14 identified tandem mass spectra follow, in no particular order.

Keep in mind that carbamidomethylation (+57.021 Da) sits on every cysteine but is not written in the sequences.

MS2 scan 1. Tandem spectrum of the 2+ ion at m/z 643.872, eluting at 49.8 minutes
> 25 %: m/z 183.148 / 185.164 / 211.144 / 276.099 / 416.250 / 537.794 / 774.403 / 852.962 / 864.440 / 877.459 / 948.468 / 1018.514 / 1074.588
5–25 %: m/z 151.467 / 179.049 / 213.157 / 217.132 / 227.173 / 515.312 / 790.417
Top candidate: IVPLSFDVPTAK
Assignment confidence: high, 90%
Peaks accounted for: 183.15: int PL-CO, 185.16: a(2), 211.14: int PL, 213.16: b(2), 416.25: y(4), 515.31: y(5), 537.79: y(10)²⁺, 864.44: y(8), 1074.59: y(10)

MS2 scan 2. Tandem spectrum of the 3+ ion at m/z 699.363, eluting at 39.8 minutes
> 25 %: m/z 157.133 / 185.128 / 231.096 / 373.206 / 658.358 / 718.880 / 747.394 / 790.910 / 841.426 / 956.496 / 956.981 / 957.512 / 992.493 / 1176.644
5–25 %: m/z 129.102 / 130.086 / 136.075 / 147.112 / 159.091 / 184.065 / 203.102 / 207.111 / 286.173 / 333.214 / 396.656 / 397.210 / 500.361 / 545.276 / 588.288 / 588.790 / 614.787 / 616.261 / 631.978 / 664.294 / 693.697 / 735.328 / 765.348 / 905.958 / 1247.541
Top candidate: IATETSGPYGSLTDKIESVK
Assignment confidence: high, 90%
Peaks accounted for: 129.10: y(1)-H2O, 130.09: y(1)-NH3, 136.08: immonium Y, 147.11: y(1), 157.13: a(2), 185.13: b(2), 203.10: int TE-CO, 231.10: int TE, 286.17: b(3), 333.21: y(3), 397.21: b(4)-H2O, 693.70: precursor-NH3³⁺, 718.88: y(13)²⁺, 747.39: y(14)²⁺, 790.91: y(15)²⁺, 841.43: y(16)²⁺, 905.96: y(17)²⁺, 956.50: y(18)²⁺, 1176.64: y(11)

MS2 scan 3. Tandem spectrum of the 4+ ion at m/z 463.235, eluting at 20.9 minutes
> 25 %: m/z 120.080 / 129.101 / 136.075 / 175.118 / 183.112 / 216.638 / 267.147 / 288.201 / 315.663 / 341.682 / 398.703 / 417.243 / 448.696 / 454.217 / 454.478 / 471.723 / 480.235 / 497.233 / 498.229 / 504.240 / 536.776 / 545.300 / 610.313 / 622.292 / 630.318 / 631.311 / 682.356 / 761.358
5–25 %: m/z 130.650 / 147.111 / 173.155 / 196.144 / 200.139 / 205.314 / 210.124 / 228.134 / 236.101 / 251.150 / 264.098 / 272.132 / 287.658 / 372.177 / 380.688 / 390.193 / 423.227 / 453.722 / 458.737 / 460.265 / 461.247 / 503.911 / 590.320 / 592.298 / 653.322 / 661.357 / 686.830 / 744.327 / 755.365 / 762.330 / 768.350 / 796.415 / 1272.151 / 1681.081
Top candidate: QVIHNGEIYNHQELR
Assignment confidence: high, 90%
Peaks accounted for: 136.08: immonium Y, 175.12: y(1), 200.14: a(2), 210.12: b(2)-H2O, 228.13: b(2), 251.15: int IH, 287.66: b(5)-H2O²⁺, 288.20: y(2), 341.68: y(5)²⁺, 380.69: b(7)-H2O²⁺, 390.19: y(6)-NH3²⁺, 398.70: y(6)²⁺, 417.24: y(3), 458.74: precursor-H2O⁴⁺, 460.27: b(4)-H2O, 461.25: b(4)-NH3, 471.72: y(7)-NH3²⁺, 480.24: y(7)²⁺, 503.91: y(12)³⁺, 536.78: y(8)²⁺, 545.30: y(4), 592.30: y(9)-H2O²⁺, 653.32: b(11)²⁺, 682.36: y(5), 686.83: y(11)²⁺, 755.37: y(12)²⁺, 761.36: b(7)-NH3

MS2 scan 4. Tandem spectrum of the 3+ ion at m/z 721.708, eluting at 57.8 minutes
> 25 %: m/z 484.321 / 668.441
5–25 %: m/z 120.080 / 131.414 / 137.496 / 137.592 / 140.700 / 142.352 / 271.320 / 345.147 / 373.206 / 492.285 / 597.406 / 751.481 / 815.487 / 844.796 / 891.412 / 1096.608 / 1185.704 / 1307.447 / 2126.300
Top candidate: QTQSFLEGIESQM[Oxidation]ALPVLR
Assignment confidence: high, 90%
Peaks accounted for: 120.08: immonium F, 484.32: y(4), 597.41: y(5), 668.44: y(6), 751.48: y(7)-CH4SO, 891.41: b(8)

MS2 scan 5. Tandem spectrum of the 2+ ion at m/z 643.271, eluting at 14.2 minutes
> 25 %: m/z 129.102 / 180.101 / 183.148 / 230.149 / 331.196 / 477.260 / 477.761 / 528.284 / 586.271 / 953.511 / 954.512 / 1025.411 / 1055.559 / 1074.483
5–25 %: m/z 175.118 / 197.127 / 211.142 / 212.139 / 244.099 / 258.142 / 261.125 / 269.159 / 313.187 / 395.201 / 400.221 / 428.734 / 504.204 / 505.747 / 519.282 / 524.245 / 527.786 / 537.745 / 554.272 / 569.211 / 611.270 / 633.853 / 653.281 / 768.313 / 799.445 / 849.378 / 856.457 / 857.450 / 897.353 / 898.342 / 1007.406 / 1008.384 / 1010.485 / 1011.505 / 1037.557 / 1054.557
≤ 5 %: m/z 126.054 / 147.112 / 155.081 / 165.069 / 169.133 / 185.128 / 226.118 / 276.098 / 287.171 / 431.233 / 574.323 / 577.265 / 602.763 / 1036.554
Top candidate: LM[Oxidation]QEDEEGYR
Assignment confidence: high, 90%
Peaks accounted for: 175.12: y(1), 197.13: b(2)-CH4SO, 261.13: b(2), 395.20: y(3), 504.20: y(8)-H2O²⁺, 524.25: y(4), 611.27: precursor-CH4SO²⁺, 653.28: y(5), 768.31: y(6), 897.35: y(7), 1007.41: y(8)-H2O, 1008.38: y(8)-NH3, 1025.41: y(8)

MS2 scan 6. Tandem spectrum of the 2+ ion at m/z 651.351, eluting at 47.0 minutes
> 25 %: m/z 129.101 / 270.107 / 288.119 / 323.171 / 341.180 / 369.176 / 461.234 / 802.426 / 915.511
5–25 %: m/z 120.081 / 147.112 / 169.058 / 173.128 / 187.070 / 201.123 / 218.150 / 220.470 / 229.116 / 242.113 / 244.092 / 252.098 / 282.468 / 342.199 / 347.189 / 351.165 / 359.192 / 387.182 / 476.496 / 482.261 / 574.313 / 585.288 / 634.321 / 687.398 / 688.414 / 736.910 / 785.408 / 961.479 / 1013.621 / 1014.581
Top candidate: EGTVIDIINEAK
Assignment confidence: very high, 99%
Peaks accounted for: 129.10: y(1)-H2O, 147.11: y(1), 169.06: b(2)-H2O, 187.07: b(2), 201.12: y(2)-NH3, 218.15: y(2), 229.12: int ID, 244.09: int NE, 270.11: b(3)-H2O, 288.12: b(3), 342.20: int IDI, 347.19: y(3), 359.19: a(4), 369.18: b(4)-H2O, 387.18: b(4), 461.23: y(4), 482.26: b(5)-H2O, 574.31: y(5), 687.40: y(6), 785.41: y(7)-NH3, 802.43: y(7), 915.51: y(8), 1014.58: y(9)

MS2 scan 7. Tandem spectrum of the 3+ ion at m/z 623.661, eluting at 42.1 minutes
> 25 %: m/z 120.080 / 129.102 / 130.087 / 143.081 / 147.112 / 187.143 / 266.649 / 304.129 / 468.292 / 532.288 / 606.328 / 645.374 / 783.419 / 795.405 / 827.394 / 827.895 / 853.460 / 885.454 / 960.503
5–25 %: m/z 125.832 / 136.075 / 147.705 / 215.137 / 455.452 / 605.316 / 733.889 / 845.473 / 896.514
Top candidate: VGM[Oxidation]VQQHLDTVLPM[Oxidation]LR
Assignment confidence: high, 90%
Peaks accounted for: 129.10: a(2), 266.65: y(4)²⁺, 304.13: b(3), 468.29: y(4)-CH4SO, 532.29: y(4), 645.37: y(5), 733.89: y(12)²⁺, 783.42: y(13)²⁺, 845.47: y(7), 885.45: y(15)²⁺, 896.51: y(8)-CH4SO, 960.50: y(8)

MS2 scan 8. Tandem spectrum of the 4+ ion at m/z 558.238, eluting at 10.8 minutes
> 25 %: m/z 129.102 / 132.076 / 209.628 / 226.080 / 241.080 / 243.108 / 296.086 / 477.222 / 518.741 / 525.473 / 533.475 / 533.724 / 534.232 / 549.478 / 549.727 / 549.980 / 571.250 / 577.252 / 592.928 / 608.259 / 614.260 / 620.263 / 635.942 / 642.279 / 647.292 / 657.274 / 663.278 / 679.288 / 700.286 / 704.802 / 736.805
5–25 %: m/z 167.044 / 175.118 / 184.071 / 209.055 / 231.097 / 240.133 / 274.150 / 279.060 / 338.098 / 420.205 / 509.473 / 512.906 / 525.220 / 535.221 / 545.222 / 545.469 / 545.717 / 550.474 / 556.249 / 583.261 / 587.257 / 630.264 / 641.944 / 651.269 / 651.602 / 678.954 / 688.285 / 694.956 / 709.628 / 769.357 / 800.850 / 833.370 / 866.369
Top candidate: NQEEEKDQEM[Oxidation]NYEESRR
Assignment confidence: very high, 99%
Peaks accounted for: 175.12: y(1), 209.63: y(3)²⁺, 226.08: b(2)-NH3, 243.11: b(2), 274.15: y(4)²⁺, 420.21: y(6)²⁺, 477.22: y(7)²⁺, 534.23: y(12)³⁺, 577.25: y(13)³⁺, 620.26: y(14)³⁺, 647.29: y(10)-CH4SO²⁺, 663.28: y(15)³⁺, 679.29: y(10)²⁺, 704.80: y(11)-CH4SO²⁺, 736.81: y(11)²⁺, 800.85: y(12)²⁺

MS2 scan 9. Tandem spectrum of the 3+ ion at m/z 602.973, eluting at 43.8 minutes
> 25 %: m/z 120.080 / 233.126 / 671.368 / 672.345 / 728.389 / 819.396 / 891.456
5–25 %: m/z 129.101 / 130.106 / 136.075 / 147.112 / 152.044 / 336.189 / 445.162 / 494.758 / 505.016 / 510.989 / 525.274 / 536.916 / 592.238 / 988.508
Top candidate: KVWEEFPYGPDQLAK
Assignment confidence: high, 90%
Peaks accounted for: 120.08: immonium F, 129.10: y(1)-H2O, 136.08: immonium Y, 147.11: y(1), 336.19: y(6)²⁺, 494.76: y(9)²⁺, 525.27: b(4)-H2O, 592.24: int WEEF, 671.37: y(6), 672.35: b(5), 728.39: y(7), 819.40: b(6), 891.46: y(8), 988.51: y(9)

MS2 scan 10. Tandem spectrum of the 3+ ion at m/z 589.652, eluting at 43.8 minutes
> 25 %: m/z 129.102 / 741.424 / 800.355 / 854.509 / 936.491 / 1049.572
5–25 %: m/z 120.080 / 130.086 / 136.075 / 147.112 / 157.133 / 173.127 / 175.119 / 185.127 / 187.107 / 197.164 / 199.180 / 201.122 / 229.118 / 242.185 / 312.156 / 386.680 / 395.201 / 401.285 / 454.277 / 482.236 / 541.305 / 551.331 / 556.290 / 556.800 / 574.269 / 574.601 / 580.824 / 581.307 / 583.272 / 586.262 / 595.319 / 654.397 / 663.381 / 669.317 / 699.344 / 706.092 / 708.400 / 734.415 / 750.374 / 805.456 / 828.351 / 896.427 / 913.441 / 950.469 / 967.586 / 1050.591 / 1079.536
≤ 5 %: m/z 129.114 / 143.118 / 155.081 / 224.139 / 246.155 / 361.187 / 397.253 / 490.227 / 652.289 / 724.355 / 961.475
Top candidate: DVKPDNMLISISGHIK
Assignment confidence: very high, 99%
Peaks accounted for: 129.10: y(1)-H2O, 130.09: y(1)-NH3, 147.11: y(1), 187.11: a(2), 242.19: y(2)-H2O, 395.20: int ISGH, 397.25: y(3), 454.28: y(4), 541.31: y(5), 652.29: b(6)-NH3, 654.40: y(6), 669.32: b(6), 741.42: y(7), 800.36: b(7), 854.51: y(8), 896.43: b(8)-NH3, 913.44: b(8), 967.59: y(9)

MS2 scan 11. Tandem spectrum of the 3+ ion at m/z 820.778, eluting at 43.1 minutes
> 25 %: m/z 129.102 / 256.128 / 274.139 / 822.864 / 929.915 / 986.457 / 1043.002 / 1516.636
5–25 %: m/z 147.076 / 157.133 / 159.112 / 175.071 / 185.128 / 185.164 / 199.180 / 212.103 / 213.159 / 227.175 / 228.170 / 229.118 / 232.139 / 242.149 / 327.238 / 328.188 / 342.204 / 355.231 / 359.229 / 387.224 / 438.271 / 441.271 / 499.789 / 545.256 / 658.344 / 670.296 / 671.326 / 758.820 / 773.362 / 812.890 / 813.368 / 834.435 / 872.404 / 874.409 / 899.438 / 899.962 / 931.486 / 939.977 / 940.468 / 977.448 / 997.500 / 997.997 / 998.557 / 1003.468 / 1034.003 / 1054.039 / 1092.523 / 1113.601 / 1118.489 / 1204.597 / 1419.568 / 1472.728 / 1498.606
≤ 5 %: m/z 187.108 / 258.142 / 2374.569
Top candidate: LAGLLNPNPVTEQDPSTFKPPPK
Assignment confidence: high, 90%
Peaks accounted for: 129.10: y(1)-H2O, 157.13: a(2), 185.13: b(2), 242.15: b(3), 327.24: a(4), 355.23: b(4), 438.27: y(4), 499.79: y(9)²⁺, 834.44: y(15)²⁺, 931.49: y(17)-NH3²⁺, 939.98: y(17)²⁺, 998.56: y(9), 1113.60: y(10)

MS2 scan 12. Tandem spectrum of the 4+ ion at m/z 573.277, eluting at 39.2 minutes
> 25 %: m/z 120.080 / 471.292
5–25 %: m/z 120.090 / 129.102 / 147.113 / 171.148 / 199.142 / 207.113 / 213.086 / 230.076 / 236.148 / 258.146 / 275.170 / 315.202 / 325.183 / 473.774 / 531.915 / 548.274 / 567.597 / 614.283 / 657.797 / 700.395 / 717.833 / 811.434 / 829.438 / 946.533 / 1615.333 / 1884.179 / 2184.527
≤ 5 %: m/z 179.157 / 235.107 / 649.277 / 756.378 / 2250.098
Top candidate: KTTKEDDFFDSFETQPVQK
Assignment confidence: high, 90%
Peaks accounted for: 120.08: immonium F, 129.10: y(1)-H2O, 147.11: y(1), 207.11: int SF-CO, 235.11: int SF, 236.15: y(4)²⁺, 258.15: y(2)-NH3, 275.17: y(2), 325.18: int QPV, 471.29: y(4), 614.28: b(10)²⁺, 649.28: b(11)-NH3²⁺, 657.80: b(11)²⁺, 700.40: y(6), 811.43: y(7)-H2O, 829.44: y(7)

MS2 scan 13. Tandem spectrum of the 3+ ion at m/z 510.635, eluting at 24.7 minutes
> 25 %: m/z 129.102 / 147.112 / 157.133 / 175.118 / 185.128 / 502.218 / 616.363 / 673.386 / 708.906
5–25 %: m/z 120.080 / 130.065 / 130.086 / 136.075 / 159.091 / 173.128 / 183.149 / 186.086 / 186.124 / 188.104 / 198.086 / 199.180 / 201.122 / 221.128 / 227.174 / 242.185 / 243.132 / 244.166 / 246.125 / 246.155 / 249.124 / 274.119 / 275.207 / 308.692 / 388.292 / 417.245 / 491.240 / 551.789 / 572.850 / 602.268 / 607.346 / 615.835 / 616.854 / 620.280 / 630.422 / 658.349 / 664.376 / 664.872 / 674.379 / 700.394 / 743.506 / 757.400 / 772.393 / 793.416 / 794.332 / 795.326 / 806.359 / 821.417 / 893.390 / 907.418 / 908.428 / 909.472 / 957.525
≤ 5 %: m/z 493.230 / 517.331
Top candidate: LANSGTDKLIELKK
Assignment confidence: very high, 99%
Peaks accounted for: 129.10: y(1)-H2O, 130.09: y(1)-NH3, 147.11: y(1), 157.13: a(2), 185.13: b(2), 275.21: y(2), 388.29: y(3), 517.33: y(4), 572.85: y(10)²⁺, 616.36: y(11)²⁺, 630.42: y(5), 664.38: y(12)-H2O²⁺, 664.87: y(12)-NH3²⁺, 673.39: y(12)²⁺, 700.39: y(13)-NH3²⁺, 708.91: y(13)²⁺, 743.51: y(6)

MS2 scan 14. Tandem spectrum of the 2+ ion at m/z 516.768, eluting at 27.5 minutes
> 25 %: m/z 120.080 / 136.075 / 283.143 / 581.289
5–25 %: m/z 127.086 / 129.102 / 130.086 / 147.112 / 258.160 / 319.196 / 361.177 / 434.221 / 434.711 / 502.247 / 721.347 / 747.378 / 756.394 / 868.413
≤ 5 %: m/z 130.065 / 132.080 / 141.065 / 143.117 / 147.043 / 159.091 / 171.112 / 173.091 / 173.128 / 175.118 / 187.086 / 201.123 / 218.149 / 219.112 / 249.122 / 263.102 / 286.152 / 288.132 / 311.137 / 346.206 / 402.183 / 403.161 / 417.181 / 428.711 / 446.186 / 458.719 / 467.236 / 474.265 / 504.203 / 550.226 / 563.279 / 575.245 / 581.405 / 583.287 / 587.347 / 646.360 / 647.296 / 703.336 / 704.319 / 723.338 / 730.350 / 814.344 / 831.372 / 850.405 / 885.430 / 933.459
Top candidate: VWCIQAQK
Assignment confidence: very high, 98%
Peaks accounted for: 129.10: y(1)-H2O, 130.09: y(1)-NH3, 147.11: y(1), 159.09: immonium W, 258.16: a(2), 286.15: b(2), 346.21: y(3), 446.19: b(3), 458.72: y(7)-NH3²⁺, 467.24: y(7)²⁺, 474.27: y(4), 587.35: y(5), 730.35: y(6)-NH3, 747.38: y(6), 868.41: b(7)-H2O, 933.46: y(7)

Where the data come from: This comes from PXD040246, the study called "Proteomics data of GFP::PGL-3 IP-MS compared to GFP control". The biological material was derived from Caenorhabditis elegans. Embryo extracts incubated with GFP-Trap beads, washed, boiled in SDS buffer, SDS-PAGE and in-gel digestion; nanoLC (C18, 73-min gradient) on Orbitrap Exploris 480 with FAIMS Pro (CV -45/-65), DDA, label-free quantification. Experimental condition: material: embryos; treatment: heat stress (26 °C); extract: GFP-Trap immunoprecipitation. For digestion, trypsin was used. The peptide ions were fragmented by HCD; the mass spectrometer was Orbitrap Exploris 480.